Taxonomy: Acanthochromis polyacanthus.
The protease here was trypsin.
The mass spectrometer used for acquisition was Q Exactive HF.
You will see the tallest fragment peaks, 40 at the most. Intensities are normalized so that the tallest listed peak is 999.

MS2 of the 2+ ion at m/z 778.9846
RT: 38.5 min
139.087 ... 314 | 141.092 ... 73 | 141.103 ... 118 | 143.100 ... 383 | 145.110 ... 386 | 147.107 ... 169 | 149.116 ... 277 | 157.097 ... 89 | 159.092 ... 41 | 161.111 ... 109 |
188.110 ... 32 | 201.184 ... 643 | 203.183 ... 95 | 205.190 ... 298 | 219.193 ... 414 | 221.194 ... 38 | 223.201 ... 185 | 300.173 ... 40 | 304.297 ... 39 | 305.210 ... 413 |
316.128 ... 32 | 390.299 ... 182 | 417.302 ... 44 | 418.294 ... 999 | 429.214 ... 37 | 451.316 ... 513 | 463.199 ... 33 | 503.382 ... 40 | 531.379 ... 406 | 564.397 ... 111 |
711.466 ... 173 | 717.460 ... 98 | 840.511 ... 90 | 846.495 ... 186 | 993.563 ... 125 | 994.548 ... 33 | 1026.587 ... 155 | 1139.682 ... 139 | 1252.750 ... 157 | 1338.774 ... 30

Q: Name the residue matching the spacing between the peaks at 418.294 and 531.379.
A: A difference of 113.085 is observed; it matches leucine or isoleucine (L/I), residue mass 113.084.

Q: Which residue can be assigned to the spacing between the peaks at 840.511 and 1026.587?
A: Gap 186.076: tryptophan (W), residue mass 186.079.

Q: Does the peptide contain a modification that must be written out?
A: Yes. Mods: an iTRAQ 8-plex tag on the N-terminus and an iTRAQ 8-plex tag on K7.

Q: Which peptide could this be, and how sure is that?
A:
* [iTRAQ8plex]-IIWEFIK[iTRAQ8plex] (confident, 98%)

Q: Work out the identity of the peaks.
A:
y(1): 451.316
y(2): 564.397
y(3): 711.466
y(4): 840.511
y(5): 1026.587
y(6): 1139.682
b(1): 418.294
b(2): 531.379
b(3): 717.460
b(4): 846.495
b(5): 993.563
a(1): 390.299
a(2): 503.382
int(WE): 316.128
int(IWE): 429.214
immonium W: 159.092
tag ion: 305.210

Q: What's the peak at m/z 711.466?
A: Peak at m/z 711.466, assigned y(3): the last 3 residues (FIK), charge 1+.